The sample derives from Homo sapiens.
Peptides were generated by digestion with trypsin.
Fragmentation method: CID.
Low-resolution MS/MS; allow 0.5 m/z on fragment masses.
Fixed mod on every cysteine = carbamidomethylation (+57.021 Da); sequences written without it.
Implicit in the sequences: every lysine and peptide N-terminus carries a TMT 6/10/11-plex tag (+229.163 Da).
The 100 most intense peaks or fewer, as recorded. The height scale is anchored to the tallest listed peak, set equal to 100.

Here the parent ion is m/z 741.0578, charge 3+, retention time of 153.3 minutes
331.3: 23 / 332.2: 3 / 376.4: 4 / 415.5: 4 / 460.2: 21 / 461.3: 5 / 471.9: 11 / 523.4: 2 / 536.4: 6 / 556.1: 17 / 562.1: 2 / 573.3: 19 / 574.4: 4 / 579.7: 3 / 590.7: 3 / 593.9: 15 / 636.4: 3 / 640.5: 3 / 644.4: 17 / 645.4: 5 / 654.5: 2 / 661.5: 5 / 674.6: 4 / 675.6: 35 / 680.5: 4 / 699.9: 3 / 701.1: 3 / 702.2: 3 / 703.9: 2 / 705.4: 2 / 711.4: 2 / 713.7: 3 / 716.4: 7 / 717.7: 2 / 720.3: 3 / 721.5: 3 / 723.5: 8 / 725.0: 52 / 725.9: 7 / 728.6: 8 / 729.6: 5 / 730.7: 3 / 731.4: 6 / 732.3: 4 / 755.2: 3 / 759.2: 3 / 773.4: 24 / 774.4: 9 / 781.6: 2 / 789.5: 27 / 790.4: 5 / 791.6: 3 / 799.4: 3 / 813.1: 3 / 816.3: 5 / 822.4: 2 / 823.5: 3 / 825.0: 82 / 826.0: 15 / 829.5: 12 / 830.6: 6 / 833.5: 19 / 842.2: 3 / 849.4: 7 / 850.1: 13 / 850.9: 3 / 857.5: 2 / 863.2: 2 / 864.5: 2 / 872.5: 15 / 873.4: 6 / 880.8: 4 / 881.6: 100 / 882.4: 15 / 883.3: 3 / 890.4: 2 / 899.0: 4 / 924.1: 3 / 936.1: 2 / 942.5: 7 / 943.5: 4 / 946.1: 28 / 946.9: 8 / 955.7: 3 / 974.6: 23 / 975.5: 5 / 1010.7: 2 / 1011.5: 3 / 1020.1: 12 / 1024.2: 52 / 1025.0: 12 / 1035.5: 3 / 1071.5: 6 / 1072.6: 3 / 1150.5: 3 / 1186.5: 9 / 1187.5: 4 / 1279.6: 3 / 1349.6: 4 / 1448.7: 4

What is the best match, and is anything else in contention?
{"QETQLLEDYVEAIEGVR": "almost certain"}

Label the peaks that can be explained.
331.3: y3, 460.2: y4, 461.3: y4 isotope, 471.9: b6++, 573.3: y5, 574.4: y5 isotope, 593.9: b8++, 640.5: y11++, 644.4: y6, 645.4: y6 isotope, 675.6: b9++, 716.4: b4, 725.0: b10++, 773.4: y7, 774.4: y7 isotope, 789.5: b11++, 825.0: b12++, 829.5: b5, 830.6: b5 isotope, 872.5: y8, 873.4: y8 isotope, 881.6: b13++, 942.5: b6, 943.5: b6 isotope, 946.1: b14++, 974.6: b15++, 1024.2: b16++, 1035.5: y9, 1071.5: b7, 1072.6: b7 isotope, 1150.5: y10, 1186.5: b8, 1187.5: b8 isotope, 1279.6: y11, 1349.6: b9, 1448.7: b10